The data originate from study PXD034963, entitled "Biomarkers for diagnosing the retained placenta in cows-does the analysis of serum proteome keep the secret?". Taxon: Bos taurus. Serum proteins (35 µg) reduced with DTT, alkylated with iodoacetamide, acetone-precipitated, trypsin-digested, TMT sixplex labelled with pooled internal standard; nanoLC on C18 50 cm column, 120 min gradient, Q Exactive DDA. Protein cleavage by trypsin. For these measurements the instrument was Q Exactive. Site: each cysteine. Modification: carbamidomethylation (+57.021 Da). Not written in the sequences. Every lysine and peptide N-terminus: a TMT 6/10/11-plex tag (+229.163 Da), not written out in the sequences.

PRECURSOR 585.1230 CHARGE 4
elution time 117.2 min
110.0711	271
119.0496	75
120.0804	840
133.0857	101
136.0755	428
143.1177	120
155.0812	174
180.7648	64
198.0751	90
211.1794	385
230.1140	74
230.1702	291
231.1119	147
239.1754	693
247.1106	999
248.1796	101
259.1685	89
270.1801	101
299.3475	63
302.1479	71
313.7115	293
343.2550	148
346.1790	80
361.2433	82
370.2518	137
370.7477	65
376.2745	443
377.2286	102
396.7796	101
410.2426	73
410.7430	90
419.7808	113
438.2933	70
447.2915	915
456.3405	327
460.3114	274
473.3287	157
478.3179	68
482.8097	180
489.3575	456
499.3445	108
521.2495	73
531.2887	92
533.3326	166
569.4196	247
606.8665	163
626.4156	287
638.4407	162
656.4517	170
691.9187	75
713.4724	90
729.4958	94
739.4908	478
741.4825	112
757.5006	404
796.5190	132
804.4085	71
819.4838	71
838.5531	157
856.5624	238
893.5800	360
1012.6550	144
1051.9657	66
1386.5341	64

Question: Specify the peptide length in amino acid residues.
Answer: A total of 18 residues.

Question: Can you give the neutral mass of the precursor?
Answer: The m/z less the proton mass (1.00728), all multiplied by 4, is 2336.463 Da.

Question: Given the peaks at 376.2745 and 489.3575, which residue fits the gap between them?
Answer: The gap equals 113.0830 and corresponds to leucine or isoleucine (L/I), which has a residue mass of 113.0841.

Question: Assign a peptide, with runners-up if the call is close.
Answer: LLLSTVVGLFTAPGLHLK
Probability correct: 99%

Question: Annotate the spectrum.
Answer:
immonium H 110.0711
immonium F 120.0804
int PG 155.0812
tag ion 230.1702
int VGL 270.1801
y3^2 313.7115
b1 343.2550
y4^2 370.2518
y1 376.2745
y6^2 447.2915
b2 456.3405
y7^2 482.8097
y2 489.3575
y8^2 533.3326
b3 569.4196
y9^2 606.8665
y3 626.4156
b4-18 638.4407
b4 656.4517
y11^2 691.9187
b5 757.5006
y5 796.5190
b6-18 838.5531
b6 856.5624
y6 893.5800
b8 1012.6550